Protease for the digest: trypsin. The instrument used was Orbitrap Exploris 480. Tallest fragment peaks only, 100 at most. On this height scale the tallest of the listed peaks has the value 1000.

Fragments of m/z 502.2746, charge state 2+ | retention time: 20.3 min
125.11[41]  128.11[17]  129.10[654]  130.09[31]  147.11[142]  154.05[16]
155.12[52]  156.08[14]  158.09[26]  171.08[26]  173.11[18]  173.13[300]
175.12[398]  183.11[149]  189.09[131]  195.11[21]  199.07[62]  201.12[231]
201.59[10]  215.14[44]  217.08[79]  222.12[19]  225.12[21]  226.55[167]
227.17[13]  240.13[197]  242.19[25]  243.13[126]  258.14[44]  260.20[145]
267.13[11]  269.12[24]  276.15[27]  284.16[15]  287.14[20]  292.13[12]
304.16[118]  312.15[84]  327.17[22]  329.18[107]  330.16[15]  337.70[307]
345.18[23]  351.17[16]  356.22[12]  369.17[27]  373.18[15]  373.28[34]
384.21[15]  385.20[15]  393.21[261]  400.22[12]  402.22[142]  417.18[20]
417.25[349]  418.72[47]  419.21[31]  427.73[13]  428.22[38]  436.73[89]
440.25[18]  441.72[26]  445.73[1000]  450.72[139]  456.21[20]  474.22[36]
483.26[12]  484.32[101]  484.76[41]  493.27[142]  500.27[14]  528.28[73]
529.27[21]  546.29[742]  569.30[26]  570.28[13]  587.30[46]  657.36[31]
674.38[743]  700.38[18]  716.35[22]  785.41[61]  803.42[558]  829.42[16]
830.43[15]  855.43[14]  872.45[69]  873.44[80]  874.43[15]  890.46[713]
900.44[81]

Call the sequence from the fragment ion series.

The uncharged mass of the precursor at m/z 502.2746 (2+) is 1002.535 Da.

Reading from the C-terminal end, the y series starts at water plus a proton (19.018):
y1 175.12: +156.10 = R
y2 304.16: +129.04 = E
y3 417.25: +113.09 = L/I
y4 546.29: +129.04 = E
y5 674.38: +128.09 = K
y6 803.42: +129.04 = E
y7 890.46: +87.04 = S
MH+ exceeds the last y ion by 113.08, corresponding to L/I

b series, N-terminal residue first, counted from a proton (1.007):
b2 201.12: +200.11 = a gap consistent with L/I + S, or T + V
b3 330.16: +129.04 = E
b5 587.30: +257.14 = a gap consistent with E + K, or R + T
Between the last b ion and the whole peptide (MH+ - H2O): 398.23 = unidentified residues

LSEKELER matches; calculated mass 1002.535 Da. The steps do not tell L from I, so the letters chosen there are not shown by the ladders.

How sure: confident
Identified fragments: 445.73 [y7++]; 674.38 [y5+]; 546.29 [y4+]; 890.46 [y7+]; 803.42 [y6+]; 175.12 [y1+]; 417.25 [y3+]; 337.70 [y5++]; 173.13 [a2+]; 393.21 [y6-H2O++]; 201.12 [b2+]; 240.13 [internal-EK-H2O]; 183.11 [b2-H2O+]; 402.22 [y6++]; 493.27 [prec-H2O++]; 189.09 [internal-SE-CO]; 243.13 [internal-EL]; 304.16 [y2+]; 329.18 [y5-NH3++]; 436.73 [y7-H2O++]; 312.15 [b3-H2O+]; 217.08 [internal-SE]; 528.28 [y4-H2O+]; 872.45 [y7-H2O+]; 199.07 [internal-SE-H2O]; 785.41 [y6-H2O+]; 587.30 [b5+]; 215.14 [internal-EL-CO]; 258.14 [internal-EK]; 474.22 [internal-SEKE]; 657.36 [y5-NH3+]; 569.30 [b5-H2O+]; 158.09 [y1-NH3+]; 345.18 [internal-SEK]; 327.17 [internal-SEK-H2O]; 225.12 [internal-EL-H2O]; 287.14 [y2-NH3+]; 440.25 [b4-H2O+]; 330.16 [b3+]; 500.27 [internal-EKEL]